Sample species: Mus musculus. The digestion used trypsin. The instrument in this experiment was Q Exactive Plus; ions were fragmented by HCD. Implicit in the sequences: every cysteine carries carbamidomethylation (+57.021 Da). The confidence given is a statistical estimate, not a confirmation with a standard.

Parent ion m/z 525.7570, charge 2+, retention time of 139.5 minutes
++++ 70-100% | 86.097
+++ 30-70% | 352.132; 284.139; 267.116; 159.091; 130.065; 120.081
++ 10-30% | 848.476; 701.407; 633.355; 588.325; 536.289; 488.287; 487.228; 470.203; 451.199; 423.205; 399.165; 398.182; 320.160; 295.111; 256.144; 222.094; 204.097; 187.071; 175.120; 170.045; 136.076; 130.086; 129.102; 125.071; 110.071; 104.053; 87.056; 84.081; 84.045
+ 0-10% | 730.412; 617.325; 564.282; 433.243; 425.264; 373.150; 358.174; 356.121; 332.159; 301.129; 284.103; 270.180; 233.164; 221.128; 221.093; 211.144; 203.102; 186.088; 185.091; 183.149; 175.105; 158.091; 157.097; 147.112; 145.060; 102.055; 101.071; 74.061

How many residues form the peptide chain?
Peptide length = 9 residues.

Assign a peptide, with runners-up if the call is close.
MYGVLPWNA
How sure: 0.98

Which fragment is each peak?
ion	m/z
Imm-L/I	86.097
Imm-N	87.056
Imm-M	104.053
Imm-Y	136.076
Imm-W	159.091
y2-H2O	186.088
y2-NH3	187.071
y2	204.097
a2	267.116
int GVL	270.180
b2	295.111
int YGV	320.160
b3	352.132
y3-NH3	373.150
int PWN	398.182
a4	423.205
int YGVL	433.243
b4	451.199
y4-NH3	470.203
y4	487.228
a5	536.289
b5	564.282

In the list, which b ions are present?
b2, b3, b4 and b5.